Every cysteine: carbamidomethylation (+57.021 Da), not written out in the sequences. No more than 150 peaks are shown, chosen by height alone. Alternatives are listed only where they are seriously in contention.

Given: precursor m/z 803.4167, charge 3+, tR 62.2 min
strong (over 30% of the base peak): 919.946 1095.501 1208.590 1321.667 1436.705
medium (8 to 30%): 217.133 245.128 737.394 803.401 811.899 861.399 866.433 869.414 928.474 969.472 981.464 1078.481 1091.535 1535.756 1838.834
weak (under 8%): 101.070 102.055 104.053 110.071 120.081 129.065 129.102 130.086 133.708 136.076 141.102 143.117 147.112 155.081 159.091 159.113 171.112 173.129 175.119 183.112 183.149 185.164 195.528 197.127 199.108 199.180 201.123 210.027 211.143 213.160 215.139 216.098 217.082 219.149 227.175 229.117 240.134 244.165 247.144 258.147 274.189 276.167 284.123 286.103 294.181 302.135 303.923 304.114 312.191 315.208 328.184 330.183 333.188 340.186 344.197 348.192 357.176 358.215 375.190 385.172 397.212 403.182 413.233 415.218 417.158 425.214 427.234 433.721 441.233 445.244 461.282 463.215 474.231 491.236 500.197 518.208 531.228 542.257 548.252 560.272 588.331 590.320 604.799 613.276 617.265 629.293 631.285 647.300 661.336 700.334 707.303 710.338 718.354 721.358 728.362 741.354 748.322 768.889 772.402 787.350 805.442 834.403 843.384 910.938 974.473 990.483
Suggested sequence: LLPFVTDSVDLINDEFEKGTR
Conf.: confident, 99%
Competing matches: nothing close
Mods: none | Elemental formula: C108H170N26O36 | Matched intensity: 74% | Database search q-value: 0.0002 | Protein: Adenylosuccinate synthetase (PPAR00522_LOCUS1097, A0A7S0UPU2) | Residues whose order the peaks leave open: P3-F4
Fragment ions:
| m/z | ion |
|---|---|
| 175.12 | y1 |
| 276.17 | y2 |
| 333.19 | y3 |
| 461.28 | y4 |
| 590.32 | y5 |
| 737.39 | y6 |
| 866.43 | y7 |
| 433.72 | y7++ |
| 981.46 | y8 |
| 491.24 | y8++ |
| 1095.50 | y9 |
| 548.25 | y9++ |
| 1208.59 | y10 |
| 604.80 | y10++ |
| 1321.67 | y11 |
| 661.34 | y11++ |
| 1436.71 | y12 |
| 1535.76 | y13 |
| 811.90 | y14++ |
| 869.41 | y15++ |
| 919.95 | y16++ |
| 969.47 | y17++ |
| 1091.54 | y19++ |
| 227.18 | b2 |
| 425.21 | y7-NH3++ |
| 1078.48 | y9-NH3 |
| 710.34 | y12-NH3++ |
| 910.94 | y16-H2O++ |
| 199.18 | a2 |
| 173.13 | VT-CO internal |
| 183.11 | VT-H2O internal |
| 183.15 | LP-CO internal |
| 201.12 | VT internal |
| 211.14 | LP internal |
| 217.08 | TD internal |
| 217.13 | PF-CO internal |
| 219.15 | FV-CO internal |
| 229.12 | DL internal |
| 245.13 | PF internal |
| 247.14 | FV internal |
| 284.12 | DSV-H2O internal |
| 286.10 | TDS-H2O internal |
| 302.14 | DSV internal |
| 304.11 | TDS internal |
| 328.18 | VDL internal |
| 330.18 | FVT-H2O internal |
| 344.20 | PFV internal |
| 348.19 | FVT internal |
| 403.18 | VTDS internal |
| 415.22 | SVDL internal |
| 417.16 | DSVD internal |
| 445.24 | PFVT internal |
| 463.22 | FVTD internal |
| 560.27 | PFVTD internal |
| 647.30 | PFVTDS internal |
| 102.06 | E immonium |
| 120.08 | F immonium |

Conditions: The origin of the sample is Polytomella sp. SAG 198.80. The sample: strain: SAG 198.80; material: cells; medium: HBP medium with butyrate (1 gC/L); time: exponential growth phase. Proteolysis was carried out with trypsin. Mass spectrometer used: Q Exactive HF.